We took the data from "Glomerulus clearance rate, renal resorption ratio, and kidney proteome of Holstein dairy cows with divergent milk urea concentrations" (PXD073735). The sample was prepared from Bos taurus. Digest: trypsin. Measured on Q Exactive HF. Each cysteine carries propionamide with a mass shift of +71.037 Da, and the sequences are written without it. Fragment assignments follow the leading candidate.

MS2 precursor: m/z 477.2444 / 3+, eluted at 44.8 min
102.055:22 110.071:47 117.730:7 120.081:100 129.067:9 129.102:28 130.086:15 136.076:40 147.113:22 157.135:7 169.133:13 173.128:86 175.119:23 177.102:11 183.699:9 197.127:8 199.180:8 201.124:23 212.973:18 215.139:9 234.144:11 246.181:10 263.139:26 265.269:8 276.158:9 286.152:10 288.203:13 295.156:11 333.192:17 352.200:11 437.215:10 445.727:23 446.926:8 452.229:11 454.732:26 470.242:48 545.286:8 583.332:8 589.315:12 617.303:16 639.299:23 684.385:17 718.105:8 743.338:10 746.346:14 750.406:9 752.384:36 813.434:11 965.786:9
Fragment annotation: y1 +K at 147.11, y2 +W at 333.19, y4 +LH at 583.33, y5 +T at 684.39, y6 +E at 813.43, b4 at 470.24, b5 +F at 617.30, b6 +E at 746.35, y1-H2O at 129.10, y1-NH3 at 130.09, b4-H2O at 452.23, TLH internal at 352.20, E immonium at 102.06, H immonium at 110.07, F immonium at 120.08
Suggested sequence: DRPTFETLHWK - 0.99
Source protein: Tyrosine-protein kinase (FRK, E1BPI3)
Order not fixed by the main ion series: D1-T4, L8-H9